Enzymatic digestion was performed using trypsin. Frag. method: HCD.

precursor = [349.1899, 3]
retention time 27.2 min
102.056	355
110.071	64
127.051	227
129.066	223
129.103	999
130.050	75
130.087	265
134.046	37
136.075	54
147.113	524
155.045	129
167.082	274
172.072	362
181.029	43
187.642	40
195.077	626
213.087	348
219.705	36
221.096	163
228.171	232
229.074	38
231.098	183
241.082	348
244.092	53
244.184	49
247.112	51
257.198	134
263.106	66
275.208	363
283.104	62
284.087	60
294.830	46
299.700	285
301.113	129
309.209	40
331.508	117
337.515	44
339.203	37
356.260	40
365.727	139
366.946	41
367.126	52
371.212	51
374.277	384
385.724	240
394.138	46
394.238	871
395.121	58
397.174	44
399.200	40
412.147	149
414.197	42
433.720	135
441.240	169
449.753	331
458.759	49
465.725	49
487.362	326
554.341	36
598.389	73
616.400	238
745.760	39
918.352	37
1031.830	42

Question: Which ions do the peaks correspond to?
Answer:
m/z 102.056: a1+
m/z 129.103: y1-H2O+
m/z 130.087: y1-NH3+
m/z 147.113: y1+
m/z 172.072: internal GN
m/z 187.642: y3++
m/z 228.171: internal VK
m/z 231.098: a2+
m/z 241.082: b2-H2O+
m/z 244.092: internal NE
m/z 244.184: y4++
m/z 257.198: y2-H2O+
m/z 275.208: y2+
m/z 283.104: internal EGN-H2O
m/z 299.700: y5-H2O++
m/z 301.113: internal EGN
m/z 365.727: y6++
m/z 374.277: y3+
m/z 385.724: y7-NH3++
m/z 394.238: y7++
m/z 412.147: b4-H2O+
m/z 414.197: internal GNEL
m/z 449.753: y8-H2O++
m/z 458.759: y8++
m/z 487.362: y4+
m/z 598.389: y5-H2O+
m/z 616.400: y5+

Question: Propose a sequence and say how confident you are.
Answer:
1) EEGNELVKK - almost certain, 99%

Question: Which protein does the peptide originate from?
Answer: Mitochondrial import receptor subunit TOM34 (TOMM34, Q15785), residues 198 to 206.

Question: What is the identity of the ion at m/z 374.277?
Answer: Peak m/z 374.277 -> y3+: the last 3 residues (VKK), charge 1+.

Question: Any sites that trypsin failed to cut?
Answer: 1, after K8.